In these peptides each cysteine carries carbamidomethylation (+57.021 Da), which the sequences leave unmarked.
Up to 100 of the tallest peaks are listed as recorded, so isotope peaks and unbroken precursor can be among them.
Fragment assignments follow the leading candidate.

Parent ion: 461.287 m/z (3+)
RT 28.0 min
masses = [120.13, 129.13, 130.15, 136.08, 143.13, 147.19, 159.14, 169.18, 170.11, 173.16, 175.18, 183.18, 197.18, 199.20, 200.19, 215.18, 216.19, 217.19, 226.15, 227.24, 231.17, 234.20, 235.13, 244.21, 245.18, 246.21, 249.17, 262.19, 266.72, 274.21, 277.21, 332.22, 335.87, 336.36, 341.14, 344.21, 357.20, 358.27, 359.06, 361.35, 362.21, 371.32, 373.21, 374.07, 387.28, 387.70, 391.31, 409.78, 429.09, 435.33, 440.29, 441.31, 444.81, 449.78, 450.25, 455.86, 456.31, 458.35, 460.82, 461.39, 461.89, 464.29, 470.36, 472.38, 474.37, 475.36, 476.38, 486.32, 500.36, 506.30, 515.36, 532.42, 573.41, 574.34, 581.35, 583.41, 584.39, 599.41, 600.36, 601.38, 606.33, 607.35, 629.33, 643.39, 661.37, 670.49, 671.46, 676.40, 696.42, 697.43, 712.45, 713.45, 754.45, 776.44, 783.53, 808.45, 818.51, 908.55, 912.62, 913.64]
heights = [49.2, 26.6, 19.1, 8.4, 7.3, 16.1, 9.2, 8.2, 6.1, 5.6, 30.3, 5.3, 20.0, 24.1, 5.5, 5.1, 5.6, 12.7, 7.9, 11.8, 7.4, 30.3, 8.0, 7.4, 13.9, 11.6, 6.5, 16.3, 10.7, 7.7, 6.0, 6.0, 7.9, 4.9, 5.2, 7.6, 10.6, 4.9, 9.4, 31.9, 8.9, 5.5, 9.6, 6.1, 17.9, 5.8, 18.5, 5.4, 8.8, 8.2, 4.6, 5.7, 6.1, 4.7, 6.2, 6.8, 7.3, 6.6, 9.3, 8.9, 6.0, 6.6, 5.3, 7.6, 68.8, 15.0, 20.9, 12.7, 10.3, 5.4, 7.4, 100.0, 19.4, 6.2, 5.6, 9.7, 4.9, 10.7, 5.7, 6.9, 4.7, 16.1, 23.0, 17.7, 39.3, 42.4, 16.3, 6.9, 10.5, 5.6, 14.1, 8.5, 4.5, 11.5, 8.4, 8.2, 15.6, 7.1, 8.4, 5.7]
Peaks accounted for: 175.18: y_1 +R, 274.21: y_2 +V, 361.35: y_3 +S, 474.37: y_4 +L, 573.41: y_5 +V, 670.49: y_6 +P, 335.87: y_6^2, 783.53: y_7 +L, 912.62: y_8 +E, 227.24: b_2 +II, 470.36: b_4 +DK, 599.41: b_5 +E, 712.45: b_6 +L, 908.55: b_8 +PV, 344.21: y_3-NH3, 456.31: y_4-H2O, 581.35: b_5-H2O, 199.20: a_2, 362.21: y_3 13C, 475.36: y_4 13C, 574.34: y_5 13C, 671.46: y_6 13C, 713.45: b_6 13C, 913.64: y_8 13C
ID: IIDKELPVLSVR
Estimated probability: 0.99
Mods: none
Chemical formula: C63H112N16O18
Cleavages seen: 9 of 11
Protein's organism: Nitrosopumilus maritimus

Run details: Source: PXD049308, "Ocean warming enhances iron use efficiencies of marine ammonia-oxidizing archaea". Sample source (organism): Nitrosopumilus maritimus SCM1. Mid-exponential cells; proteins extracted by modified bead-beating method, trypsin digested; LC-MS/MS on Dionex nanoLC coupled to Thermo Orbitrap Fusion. Sample conditions: strain: SCM1; material: whole cells; medium: trace metal clean medium with 1 mM ammonia. Protease used: trypsin. Which instrument? Orbitrap Fusion. Fragments were measured at unit resolution, so match them within 0.5 m/z.